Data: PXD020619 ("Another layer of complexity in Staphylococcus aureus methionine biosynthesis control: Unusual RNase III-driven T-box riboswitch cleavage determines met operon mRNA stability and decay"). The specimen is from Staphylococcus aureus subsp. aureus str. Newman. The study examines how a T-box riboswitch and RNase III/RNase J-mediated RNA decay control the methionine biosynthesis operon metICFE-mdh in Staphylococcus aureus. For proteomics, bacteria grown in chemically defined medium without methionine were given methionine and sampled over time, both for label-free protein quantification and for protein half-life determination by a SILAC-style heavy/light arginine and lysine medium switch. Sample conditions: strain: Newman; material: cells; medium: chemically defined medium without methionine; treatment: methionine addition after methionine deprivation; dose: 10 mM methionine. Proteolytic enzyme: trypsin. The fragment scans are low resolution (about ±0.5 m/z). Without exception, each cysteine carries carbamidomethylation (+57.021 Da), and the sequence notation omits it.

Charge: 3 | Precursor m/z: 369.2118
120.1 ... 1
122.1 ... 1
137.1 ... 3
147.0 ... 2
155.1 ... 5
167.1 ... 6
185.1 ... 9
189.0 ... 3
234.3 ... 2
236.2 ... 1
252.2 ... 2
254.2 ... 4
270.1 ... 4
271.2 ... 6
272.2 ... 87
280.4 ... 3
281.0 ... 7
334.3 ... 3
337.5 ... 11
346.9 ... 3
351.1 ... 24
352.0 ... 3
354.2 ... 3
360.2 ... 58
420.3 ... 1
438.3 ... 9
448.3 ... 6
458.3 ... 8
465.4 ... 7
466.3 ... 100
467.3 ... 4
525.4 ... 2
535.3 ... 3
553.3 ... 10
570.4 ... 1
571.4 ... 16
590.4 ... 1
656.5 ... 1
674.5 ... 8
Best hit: AISR(+10)DDFK(+8)K(+8) (98%)
Modified residues: a heavy SILAC label on R4, a heavy SILAC label on K8 and a heavy SILAC label on K9
Chemical formula: C29[13C]18H78N6[15N]8O15
Monoisotopic mass: 1104.6138 Da
Taxon: Staphylococcus aureus
Neutral mass: 1104.614 Da
Peak annotations: 155.1 y1, 185.1 b2, 272.2 b3, 167.1 b2-18, 254.2 b3-18, 438.3 y3 or b4, 553.3 y4 or b5, 120.1 immonium F